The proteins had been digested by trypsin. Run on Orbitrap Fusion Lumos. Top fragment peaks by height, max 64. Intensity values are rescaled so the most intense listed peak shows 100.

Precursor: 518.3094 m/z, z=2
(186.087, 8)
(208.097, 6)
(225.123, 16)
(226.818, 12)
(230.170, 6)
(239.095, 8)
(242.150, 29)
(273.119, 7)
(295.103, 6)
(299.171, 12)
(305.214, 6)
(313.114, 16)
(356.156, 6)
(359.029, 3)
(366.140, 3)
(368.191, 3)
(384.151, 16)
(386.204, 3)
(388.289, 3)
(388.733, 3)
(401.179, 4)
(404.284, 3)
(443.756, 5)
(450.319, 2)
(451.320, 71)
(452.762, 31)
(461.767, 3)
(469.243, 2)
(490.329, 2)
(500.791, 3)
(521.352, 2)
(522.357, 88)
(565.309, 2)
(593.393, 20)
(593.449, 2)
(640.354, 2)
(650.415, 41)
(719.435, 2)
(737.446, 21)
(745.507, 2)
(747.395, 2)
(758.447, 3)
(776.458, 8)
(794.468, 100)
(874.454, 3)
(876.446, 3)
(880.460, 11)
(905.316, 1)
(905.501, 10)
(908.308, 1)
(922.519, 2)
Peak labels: 451.320: y1+, 522.357: y2+, 593.393: y3+, 650.415: y4+, 737.446: y5+, 794.468: y6+, 922.519: y7+, 461.767: y7++, 242.150: b2+, 299.171: b3+, 386.204: b4+, 719.435: y5-H2O+, 776.458: y6-H2O+, 388.733: y6-H2O++, 905.501: y7-NH3+, 452.762: y7-H2O++, 225.123: b2-NH3+, 368.191: b4-H2O+, 186.087: internal QG, 273.119: internal QGS, 305.214: cleaved tag
Candidate peptides:
* IQGSGAAK(tmtpro) (0.99)
Theoretical neutral mass: 1034.6045 Da
Precursor error: -0.2 ppm
Backbone bonds with an ion: 7 of 7
Organism: Bdellovibrio bacteriovorus
Stretches of unproven order: none